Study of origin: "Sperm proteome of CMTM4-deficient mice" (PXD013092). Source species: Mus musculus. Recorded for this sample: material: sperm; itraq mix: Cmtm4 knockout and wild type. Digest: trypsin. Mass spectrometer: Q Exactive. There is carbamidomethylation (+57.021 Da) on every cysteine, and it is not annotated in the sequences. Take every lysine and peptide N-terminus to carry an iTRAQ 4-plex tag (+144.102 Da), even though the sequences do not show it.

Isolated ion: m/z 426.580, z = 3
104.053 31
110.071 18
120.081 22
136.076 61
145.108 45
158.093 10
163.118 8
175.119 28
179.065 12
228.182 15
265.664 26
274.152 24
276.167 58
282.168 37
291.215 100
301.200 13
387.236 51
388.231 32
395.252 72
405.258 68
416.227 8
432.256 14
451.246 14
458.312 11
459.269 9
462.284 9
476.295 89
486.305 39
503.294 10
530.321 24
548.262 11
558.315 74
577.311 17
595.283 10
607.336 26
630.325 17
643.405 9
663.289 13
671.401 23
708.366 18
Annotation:
291.215  y1
405.258  y2
476.295  y3
607.336  y4
282.168  b1
395.252  b2
558.315  b3
671.401  b4
388.231  y2-NH3
459.269  y3-NH3
530.321  a3
643.405  a4
104.053  Imm-M
110.071  Imm-H
136.076  Imm-Y
145.108  whole tag
Candidate sequences:
1. HLYLMANK: 99%
Modified residues: only the fixed ones
Theoretical neutral mass: 1276.7205 Da
Matched intensity: 61%
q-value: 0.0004
Protein: Threonine synthase-like 1 (Thnsl1, Q8BH55)
Protein positions: 575-582
Taxon: Mus musculus
Observed mass: 1276.718 Da